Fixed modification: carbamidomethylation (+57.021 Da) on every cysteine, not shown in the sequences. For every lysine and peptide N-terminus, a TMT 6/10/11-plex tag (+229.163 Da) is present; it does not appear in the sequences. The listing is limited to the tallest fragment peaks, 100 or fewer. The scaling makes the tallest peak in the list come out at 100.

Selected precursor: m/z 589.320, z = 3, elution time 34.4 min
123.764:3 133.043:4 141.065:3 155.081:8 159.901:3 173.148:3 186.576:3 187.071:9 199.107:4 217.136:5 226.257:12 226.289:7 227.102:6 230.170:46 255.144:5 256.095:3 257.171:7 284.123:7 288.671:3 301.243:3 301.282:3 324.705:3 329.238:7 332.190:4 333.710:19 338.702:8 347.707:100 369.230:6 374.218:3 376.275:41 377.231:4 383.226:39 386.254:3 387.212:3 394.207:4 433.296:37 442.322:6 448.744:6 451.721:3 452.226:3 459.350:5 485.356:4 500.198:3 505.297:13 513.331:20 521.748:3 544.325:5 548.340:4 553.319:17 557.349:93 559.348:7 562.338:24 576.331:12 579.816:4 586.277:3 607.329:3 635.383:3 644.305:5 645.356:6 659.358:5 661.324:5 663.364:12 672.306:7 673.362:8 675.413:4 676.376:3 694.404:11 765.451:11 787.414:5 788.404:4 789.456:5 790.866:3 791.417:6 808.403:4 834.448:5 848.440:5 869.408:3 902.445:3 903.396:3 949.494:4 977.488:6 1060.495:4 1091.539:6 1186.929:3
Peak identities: y1 +K 376.28; y2 +G 433.30; y3 +E 562.34; y4 +L 675.41; y5 +N 789.46; b2 +FQ 505.30; b3 +A 576.33; b4 +S 663.36; b5 +Q 791.42; b6 +G 848.44; b7 +E 977.49; b8 +N 1091.54; y3-H2O 544.33; b4-H2O 645.36; a3 548.34; a7 949.49; whole tag 230.17
Peptide: FQASQGENLEGK
Posterior probability: 99%
Modified residues: only the fixed ones; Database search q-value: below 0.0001; Source protein: Pogo transposable element with ZNF domain (POGZ, Q7Z3K3); Measured neutral mass: 1764.938 Da

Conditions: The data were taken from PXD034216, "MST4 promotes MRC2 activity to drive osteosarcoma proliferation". Sampled organism(s): Homo sapiens. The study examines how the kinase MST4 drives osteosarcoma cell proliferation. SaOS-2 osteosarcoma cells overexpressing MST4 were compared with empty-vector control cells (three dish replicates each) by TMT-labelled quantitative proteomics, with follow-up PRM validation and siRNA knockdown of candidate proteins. Sample conditions: strain: SaOS-2; material: osteosarcoma cells; tmt mix: MST4 overexpression and empty vector control, three replicates each. The enzyme used for digestion was trypsin. Precursors were fragmented using HCD; instrument: Orbitrap Fusion.